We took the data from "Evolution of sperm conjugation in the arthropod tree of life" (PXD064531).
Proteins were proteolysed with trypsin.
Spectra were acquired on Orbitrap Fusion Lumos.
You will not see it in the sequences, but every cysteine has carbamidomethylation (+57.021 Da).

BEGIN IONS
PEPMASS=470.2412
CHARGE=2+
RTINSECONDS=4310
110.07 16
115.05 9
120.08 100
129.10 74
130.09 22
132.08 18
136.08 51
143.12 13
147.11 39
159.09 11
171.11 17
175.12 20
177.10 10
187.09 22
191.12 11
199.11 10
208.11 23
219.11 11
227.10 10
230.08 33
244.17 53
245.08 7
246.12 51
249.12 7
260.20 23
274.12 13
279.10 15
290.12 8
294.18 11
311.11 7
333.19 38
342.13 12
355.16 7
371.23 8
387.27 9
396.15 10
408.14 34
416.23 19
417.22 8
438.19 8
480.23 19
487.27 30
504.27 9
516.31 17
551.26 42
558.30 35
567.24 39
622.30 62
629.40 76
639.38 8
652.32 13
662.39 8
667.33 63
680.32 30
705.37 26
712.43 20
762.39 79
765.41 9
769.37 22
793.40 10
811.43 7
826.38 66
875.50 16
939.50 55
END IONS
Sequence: LGFAAM[+15.9949]WK (99%)
PTMs: oxidation on M6
Mass error: -0.6 ppm
Share of listed intensity explained: 44%
Bonds covered: 7 of 7
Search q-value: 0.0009
From protein: Phosphate carrier protein, mitochondrial (g.14642, A0A1B6FKJ6)
Position in protein: 298-305
Precursor neutral mass: 938.468 Da
Stretches of unproven order: none
Fragment matches:
  120.08 immonium F
  129.10 y1-H2O
  130.09 y1-NH3
  143.12 a2
  147.11 y1
  159.09 immonium W
  171.11 b2
  290.12 AAM[+15.9949] internal
  333.19 y2
  416.23 y3-CH4SO
  480.23 y3
  487.27 y4-CH4SO
  551.26 y4
  558.30 y5-CH4SO
  622.30 y5
  705.37 y6-CH4SO
  762.39 y7-CH4SO
  769.37 y6
  826.38 y7